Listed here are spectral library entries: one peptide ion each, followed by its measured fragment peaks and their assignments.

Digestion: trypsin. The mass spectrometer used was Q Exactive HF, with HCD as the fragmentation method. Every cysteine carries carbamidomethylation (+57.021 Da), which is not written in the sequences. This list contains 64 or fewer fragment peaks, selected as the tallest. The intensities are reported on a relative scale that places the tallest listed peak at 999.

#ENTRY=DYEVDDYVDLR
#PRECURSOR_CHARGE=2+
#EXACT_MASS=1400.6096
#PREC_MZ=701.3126
# m/z (Th)|int|label
102.055|20|imm E
120.081|79|
127.086|25|
129.102|40|
136.076|188|imm Y
175.120|74|y1
180.102|29|
183.113|43|
199.181|39|
201.124|86|
226.154|21|
233.093|24|
235.143|24|
244.166|170|
251.103|999|a2
279.098|503|b2
288.203|372|y2
293.112|30|int YE
302.068|59|
302.110|85|
312.152|21|
334.114|22|
390.129|26|b3-H2O
403.229|91|y3
408.139|341|b3
441.160|19|
502.297|72|y4
507.206|20|b4
541.880|19|
552.564|18|
644.318|31|
665.356|146|y5
666.368|28|
762.682|22|
780.392|163|y6
794.264|21|
895.417|417|y7
968.507|20|
994.484|335|y8
1071.570|25|
1105.530|32|y9-H2O
1123.530|199|y9
1182.543|31|
1287.576|24|
1426.798|23|
//
Probability: 99%

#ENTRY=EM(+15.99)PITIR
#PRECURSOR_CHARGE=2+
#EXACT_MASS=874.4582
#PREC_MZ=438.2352
# m/z (Th)|int|label
102.055|26|a1
104.188|14|
115.040|14|
120.081|24|
120.499|12|
129.102|92|
130.050|15|
130.087|56|
132.077|18|
136.076|75|
139.087|18|
147.113|56|
167.082|204|
175.119|103|y1
178.050|79|
183.149|159|int PI-CO
185.093|54|
187.143|14|int IT-CO
193.098|24|
195.076|179|
196.061|348|
200.140|14|
209.258|117|
211.144|16|int PI
213.087|107|b2-CH4SO
215.140|29|int IT
216.098|18|
218.150|14|
231.080|28|
240.135|17|
259.075|184|b2-H2O
260.194|15|
277.085|78|b2
288.203|28|y2
296.087|18|
300.197|161|y5²⁺
302.088|75|
312.190|22|int PIT
372.223|14|y3-NH3
389.251|203|y3
397.233|83|
406.238|17|precursor-CH4SO²⁺
416.260|15|
502.333|73|y4
517.277|30|
518.276|33|
535.248|14|
555.362|13|
582.366|29|y5-NH3
599.277|28|
599.387|999|y5
617.341|30|
665.284|17|
681.552|16|
//
Probability: 99%